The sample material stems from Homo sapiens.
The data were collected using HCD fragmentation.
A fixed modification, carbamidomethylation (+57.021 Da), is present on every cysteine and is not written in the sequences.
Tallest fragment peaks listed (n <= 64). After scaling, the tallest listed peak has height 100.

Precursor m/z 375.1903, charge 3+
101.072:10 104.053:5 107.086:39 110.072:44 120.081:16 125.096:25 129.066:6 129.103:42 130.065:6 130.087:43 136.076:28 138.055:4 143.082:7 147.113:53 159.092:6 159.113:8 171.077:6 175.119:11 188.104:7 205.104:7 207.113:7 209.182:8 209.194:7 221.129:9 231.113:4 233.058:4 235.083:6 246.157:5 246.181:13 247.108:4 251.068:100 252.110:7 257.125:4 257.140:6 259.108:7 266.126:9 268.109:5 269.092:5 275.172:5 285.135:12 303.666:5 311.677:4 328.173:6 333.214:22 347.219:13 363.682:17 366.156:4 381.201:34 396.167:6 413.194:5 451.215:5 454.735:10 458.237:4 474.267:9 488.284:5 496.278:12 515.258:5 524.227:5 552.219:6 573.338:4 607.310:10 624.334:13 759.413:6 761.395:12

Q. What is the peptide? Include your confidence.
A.
1. NTFHQYSVK (confidence 99%)

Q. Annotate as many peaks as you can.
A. {"147.113": "y1", "246.181": "y2", "333.214": "y3", "496.278": "y4", "624.334": "y5", "761.395": "y6", "381.201": "y6^2+", "454.735": "y7^2+", "129.103": "y1-18", "130.087": "y1-17", "607.310": "y5-17", "303.666": "y5-18^2+", "188.104": "a2", "413.194": "int(FHQ)", "101.072": "immonium Q", "110.072": "immonium H", "120.081": "immonium F", "136.076": "immonium Y"}

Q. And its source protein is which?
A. Protein S100-A9 (S100A9, P06702), residues 17 to 25.

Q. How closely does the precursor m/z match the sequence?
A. Calc. m/z 375.1892, error +2.9 ppm.

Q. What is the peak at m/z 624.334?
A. Peak at m/z 624.334, assigned y5: the last 5 residues (QYSVK), charge 1+.